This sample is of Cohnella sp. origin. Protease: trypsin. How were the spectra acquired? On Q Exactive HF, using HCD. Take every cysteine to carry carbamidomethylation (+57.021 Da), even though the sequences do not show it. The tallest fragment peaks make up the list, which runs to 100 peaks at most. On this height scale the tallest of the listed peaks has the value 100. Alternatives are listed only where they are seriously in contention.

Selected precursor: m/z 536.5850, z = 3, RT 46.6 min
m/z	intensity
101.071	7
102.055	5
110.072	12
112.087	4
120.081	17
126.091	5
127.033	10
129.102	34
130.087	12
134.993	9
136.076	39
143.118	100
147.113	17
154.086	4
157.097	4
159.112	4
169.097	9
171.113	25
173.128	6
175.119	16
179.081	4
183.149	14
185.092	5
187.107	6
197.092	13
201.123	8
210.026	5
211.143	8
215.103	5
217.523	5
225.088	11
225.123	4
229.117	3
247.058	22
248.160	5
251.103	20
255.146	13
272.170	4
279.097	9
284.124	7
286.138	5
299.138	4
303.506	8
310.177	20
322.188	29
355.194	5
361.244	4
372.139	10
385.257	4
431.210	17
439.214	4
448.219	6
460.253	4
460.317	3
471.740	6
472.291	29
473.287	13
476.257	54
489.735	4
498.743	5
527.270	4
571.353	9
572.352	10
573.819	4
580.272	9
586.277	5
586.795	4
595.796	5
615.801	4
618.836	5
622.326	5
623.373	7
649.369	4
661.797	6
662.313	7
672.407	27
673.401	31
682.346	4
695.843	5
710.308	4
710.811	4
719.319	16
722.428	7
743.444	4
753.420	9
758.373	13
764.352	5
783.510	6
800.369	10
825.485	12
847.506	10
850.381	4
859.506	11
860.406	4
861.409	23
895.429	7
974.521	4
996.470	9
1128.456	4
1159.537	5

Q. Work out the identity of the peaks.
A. 147.11 -> y(1) | 310.18 -> y(2) | 439.21 -> y(3) | 586.28 -> y(4) | 758.37 -> y(6) | 895.43 -> y(7) | 448.22 -> y(7)^2 | 996.47 -> y(8) | 498.74 -> y(8)^2 | 1159.54 -> y(9) | 580.27 -> y(9)^2 | 661.80 -> y(10)^2 | 719.32 -> y(11)^2 | 171.11 -> b(2) | 286.14 -> b(3) | 850.38 -> b(7) | 129.10 -> y(1)-H2O | 130.09 -> y(1)-NH3 | 489.74 -> y(8)-H2O^2 | 710.31 -> y(11)-H2O^2 | 710.81 -> y(11)-NH3^2 | 143.12 -> a(2) | 102.06 -> imm. E | 110.07 -> imm. H | 120.08 -> imm. F | 136.08 -> imm. Y

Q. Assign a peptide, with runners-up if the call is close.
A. GLDYYTHTAFEYK
Probability: 0.99